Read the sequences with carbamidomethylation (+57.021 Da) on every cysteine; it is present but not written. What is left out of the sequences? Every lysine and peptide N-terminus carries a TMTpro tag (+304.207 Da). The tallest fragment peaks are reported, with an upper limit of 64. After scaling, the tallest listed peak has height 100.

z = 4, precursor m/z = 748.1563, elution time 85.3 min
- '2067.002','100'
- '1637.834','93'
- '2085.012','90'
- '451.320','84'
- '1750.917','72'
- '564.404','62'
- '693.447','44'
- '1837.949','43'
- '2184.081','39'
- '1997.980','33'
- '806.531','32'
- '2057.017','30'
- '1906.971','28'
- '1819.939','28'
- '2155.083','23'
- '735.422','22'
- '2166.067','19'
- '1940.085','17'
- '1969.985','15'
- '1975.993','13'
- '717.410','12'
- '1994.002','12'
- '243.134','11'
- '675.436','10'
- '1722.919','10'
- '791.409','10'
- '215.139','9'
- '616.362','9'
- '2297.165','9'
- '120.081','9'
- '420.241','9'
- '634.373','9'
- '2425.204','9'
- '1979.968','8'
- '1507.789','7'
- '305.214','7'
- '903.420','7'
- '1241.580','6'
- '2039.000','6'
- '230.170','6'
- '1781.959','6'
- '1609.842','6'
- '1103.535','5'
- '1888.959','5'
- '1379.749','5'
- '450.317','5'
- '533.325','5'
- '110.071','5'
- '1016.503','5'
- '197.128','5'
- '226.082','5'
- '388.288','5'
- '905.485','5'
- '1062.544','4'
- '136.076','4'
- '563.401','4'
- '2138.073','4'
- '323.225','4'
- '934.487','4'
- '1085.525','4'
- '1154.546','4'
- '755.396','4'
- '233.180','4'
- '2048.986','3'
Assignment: DLTTPYIRDEELSCSVLELK [0.99]
Calculated monoisotopic mass: 2988.5975 Da | Matched intensity: 80% | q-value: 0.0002 | Source protein: Serine protease inhibitor A3K (Serpina3k, P05545) | Position in protein: 244-263 | Order taken from the database: P5-D9
Fragment ions:
2067.00: b15-H2O
1637.83: b11
2085.01: b15
451.32: y1
1750.92: b12
564.40: y2
693.45: y3
1837.95: b13
2184.08: b16
1997.98: b14
806.53: y4
2057.02: a15
1819.94: b13-H2O
735.42: b4
2166.07: b16-H2O
1969.99: a14
717.41: b4-H2O
243.13: internal EL
675.44: y3-H2O
1722.92: a12
215.14: internal LT
616.36: b3-H2O
2297.17: b17
420.24: b1
634.37: b3
1979.97: b14-H2O
305.21: cleaved tag
1609.84: a11
1379.75: b9
533.33: b2
197.13: internal LT-H2O
136.08: Imm-Y

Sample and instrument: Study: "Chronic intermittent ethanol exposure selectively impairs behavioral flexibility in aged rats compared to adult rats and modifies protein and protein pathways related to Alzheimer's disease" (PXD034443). The sample derives from Rattus norvegicus. Sample details: material: hippocampus; time: aged (70 weeks old at start); tmt mix: ethanol gavage and water gavage rats; fraction: 22. The protein sample was treated with trypsin for digestion. Measurements were performed with Q Exactive HF as the instrument.